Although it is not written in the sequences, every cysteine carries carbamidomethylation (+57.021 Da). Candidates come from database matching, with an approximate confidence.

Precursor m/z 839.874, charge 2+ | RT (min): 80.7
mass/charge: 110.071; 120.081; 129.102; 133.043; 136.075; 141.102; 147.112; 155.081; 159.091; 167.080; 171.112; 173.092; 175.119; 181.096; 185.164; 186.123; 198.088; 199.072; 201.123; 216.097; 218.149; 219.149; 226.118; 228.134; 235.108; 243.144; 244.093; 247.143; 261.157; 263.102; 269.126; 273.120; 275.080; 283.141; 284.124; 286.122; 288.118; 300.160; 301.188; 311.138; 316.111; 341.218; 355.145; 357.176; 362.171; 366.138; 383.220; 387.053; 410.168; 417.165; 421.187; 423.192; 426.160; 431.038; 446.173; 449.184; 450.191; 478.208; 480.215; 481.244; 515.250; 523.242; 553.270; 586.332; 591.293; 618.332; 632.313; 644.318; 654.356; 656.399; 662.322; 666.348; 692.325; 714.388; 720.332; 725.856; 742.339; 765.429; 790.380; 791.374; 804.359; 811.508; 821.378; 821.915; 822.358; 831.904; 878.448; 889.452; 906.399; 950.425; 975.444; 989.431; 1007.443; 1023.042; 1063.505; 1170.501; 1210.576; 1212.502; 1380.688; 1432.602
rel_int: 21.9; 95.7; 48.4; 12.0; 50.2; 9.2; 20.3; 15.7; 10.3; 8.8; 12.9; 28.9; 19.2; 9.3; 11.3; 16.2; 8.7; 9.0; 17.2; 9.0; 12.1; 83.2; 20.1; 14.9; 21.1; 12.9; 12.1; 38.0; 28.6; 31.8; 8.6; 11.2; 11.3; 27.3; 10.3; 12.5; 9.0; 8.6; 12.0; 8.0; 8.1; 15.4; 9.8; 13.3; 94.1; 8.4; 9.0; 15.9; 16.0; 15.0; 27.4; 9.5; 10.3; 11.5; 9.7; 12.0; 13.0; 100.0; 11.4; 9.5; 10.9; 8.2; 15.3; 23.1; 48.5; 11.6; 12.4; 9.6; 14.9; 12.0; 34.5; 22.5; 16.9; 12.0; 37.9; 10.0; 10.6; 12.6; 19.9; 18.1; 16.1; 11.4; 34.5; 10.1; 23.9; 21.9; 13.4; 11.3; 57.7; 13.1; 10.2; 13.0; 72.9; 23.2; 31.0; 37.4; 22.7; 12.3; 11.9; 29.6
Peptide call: VFDFYTGEEIGCNK
Reliability: 0.99
Could also be: none in contention
Chemical formula: C75H107N17O25S | Calculated monoisotopic mass: 1677.7345 Da | Intensity explained: 50% | Backbone bonds with an ion: 11 of 13 | Precursor neutral mass: 1677.733 Da | Residues whose order the peaks leave open: V1-F2, G7-E8
Assignments: immonium F at 120.081; y1-H2O+ at 129.102; immonium C(cam) at 133.043; immonium Y at 136.075; y1+ at 147.112; int. IG at 171.112; a2+ at 219.149; int. FD-CO at 235.108; y2-H2O+ at 243.144; b2+ at 247.143; y2+ at 261.157; int. FD at 263.102; int. CN at 275.080; int. FY-CO at 283.141; int. TGE at 288.118; int. FY at 311.138; int. GEE at 316.111; b3+ at 362.171; int. FDF at 410.168; y3+ at 421.187; y4+ at 478.208; y5+ at 591.293; y6+ at 720.332; y8+ at 906.399; y9-H2O+ at 989.431; y9+ at 1007.443; y10+ at 1170.501; y12+ at 1432.602

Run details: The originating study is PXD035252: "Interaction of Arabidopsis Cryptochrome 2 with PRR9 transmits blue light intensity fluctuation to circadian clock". Sampled organism(s): Arabidopsis thaliana. The study asks how blue light intensity reaches the Arabidopsis circadian clock, showing that CRY2 binds the clock protein PRR9 and limits its phosphorylation. Immunoprecipitation-mass spectrometry of PRR9-GFP from blue-light-exposed transgenic seedlings, in biological replicates, was used to map in vivo PRR9 phosphorylation sites. Two-week-old PRR9:PRR9-GFP seedlings, 5 h blue light; GFP-Trap immunoprecipitation, on-bead trypsin digestion; 20 cm EASY-Spray C18 nanoLC, 75 min gradient; Orbitrap Fusion Lumos DDA with HCD; Proteome Discoverer 2.4 with phosphorylation as variable modification. Conditions of this sample: genotype: PRR9:PRR9-GFP transgenic; material: seedlings; treatment: blue light 40 µmol m-2 s-1; time: 5 h blue light from ZT0 (ZT5); medium: MS medium with 3% sucrose; extract: GFP-Trap immunoprecipitation of PRR9-GFP, on-bead trypsin digest. Proteins were proteolysed with trypsin. Fragment spectra were generated by HCD and measured on Orbitrap Fusion Lumos.